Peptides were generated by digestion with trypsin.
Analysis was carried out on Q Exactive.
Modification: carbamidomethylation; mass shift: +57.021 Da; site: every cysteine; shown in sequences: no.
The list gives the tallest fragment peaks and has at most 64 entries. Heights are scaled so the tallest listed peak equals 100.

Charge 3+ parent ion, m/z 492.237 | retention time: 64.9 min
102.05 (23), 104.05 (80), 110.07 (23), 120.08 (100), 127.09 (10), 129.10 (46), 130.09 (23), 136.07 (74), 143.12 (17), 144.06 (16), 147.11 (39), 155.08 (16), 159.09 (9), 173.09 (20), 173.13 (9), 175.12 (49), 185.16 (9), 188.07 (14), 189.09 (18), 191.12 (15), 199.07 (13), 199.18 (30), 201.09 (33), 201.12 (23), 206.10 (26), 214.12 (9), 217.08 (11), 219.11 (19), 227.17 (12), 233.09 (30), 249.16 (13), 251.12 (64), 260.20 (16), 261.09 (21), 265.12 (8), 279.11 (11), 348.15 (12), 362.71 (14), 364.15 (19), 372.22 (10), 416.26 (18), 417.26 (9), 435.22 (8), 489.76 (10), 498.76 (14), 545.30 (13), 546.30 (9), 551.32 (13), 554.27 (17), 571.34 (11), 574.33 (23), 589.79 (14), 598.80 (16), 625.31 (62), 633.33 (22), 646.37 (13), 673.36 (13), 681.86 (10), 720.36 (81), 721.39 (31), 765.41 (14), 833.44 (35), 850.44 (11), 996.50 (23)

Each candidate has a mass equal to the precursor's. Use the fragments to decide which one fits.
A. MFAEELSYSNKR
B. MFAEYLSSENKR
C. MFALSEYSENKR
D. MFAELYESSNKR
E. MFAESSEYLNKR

Best fit: B
Series b and y, matched ions: 6 for A, 10 for B, 6 for C, 7 for D and 6 for E.

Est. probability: 0.99
Annotation: 102.05: E immonium, 104.05: M immonium, 120.08: F immonium, 136.07: Y immonium, 173.09: AE-CO internal, 173.13: LS-CO internal, 175.12: y1, 189.09: SE-CO internal, 191.12: FA-CO internal, 199.07: SE-H2O internal, 201.09: AE internal, 201.12: LS internal, 217.08: SE internal, 219.11: FA internal, 251.12: a2, 279.11: b2, 348.15: FAE internal, 364.15: AEY internal, 417.26: y3, 489.76: y8-H2O++, 498.76: y8++, 546.30: y4, 554.27: y9-H2O++, 589.79: y10-H2O++, 598.80: y10++, 633.33: y5, 720.36: y6, 833.44: y7, 996.50: y8